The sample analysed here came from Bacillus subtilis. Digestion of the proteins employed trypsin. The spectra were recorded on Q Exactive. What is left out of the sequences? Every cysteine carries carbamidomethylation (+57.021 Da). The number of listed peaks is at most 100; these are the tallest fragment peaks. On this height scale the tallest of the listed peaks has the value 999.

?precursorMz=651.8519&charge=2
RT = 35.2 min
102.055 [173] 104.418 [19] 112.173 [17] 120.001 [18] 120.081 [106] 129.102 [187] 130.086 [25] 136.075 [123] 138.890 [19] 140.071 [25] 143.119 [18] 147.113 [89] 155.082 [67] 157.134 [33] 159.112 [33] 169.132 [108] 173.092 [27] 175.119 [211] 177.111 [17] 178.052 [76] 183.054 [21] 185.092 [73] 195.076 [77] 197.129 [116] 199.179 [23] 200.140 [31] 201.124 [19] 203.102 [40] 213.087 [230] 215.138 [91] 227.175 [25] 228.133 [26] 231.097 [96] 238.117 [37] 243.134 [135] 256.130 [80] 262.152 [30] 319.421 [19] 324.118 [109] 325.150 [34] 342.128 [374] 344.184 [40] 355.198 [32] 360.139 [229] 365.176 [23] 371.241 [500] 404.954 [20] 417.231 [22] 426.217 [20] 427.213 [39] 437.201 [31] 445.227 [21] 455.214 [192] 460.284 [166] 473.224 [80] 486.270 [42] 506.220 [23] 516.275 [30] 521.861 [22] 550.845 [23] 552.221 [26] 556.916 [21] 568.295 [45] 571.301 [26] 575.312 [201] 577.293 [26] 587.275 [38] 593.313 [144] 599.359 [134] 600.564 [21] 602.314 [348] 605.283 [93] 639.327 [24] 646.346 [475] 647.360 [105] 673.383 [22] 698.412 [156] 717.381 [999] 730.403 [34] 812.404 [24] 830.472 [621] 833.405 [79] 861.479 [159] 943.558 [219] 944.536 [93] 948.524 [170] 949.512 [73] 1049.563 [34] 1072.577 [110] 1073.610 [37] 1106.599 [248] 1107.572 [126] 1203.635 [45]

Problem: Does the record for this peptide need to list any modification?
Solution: Negative.

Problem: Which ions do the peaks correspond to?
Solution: 175.119 y1; 371.241 y3; 486.270 y4; 599.359 y5; 698.412 y6; 861.479 y7; 948.524 y8; 1049.563 y9; 1106.599 y10; 1203.635 y11; 602.314 y11 2+; 197.129 b2; 355.198 b4; 605.283 b6; 516.275 y9-H2O 2+; 593.313 y11-H2O 2+; 587.275 b6-H2O; 169.132 a2; 238.117 int. PGT-H2O; 256.130 int. PGT; 136.075 immonium Y

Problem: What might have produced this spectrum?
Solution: VPGTSYVLDPVR [probable]
Apparently also in the isolation window: ETELLAADVVSR/2 at m/z 651.85, with 231.097 b2; 262.152 y2; 360.139 b3; 473.224 b4; 575.312 y5; 830.472 y8; 943.558 y9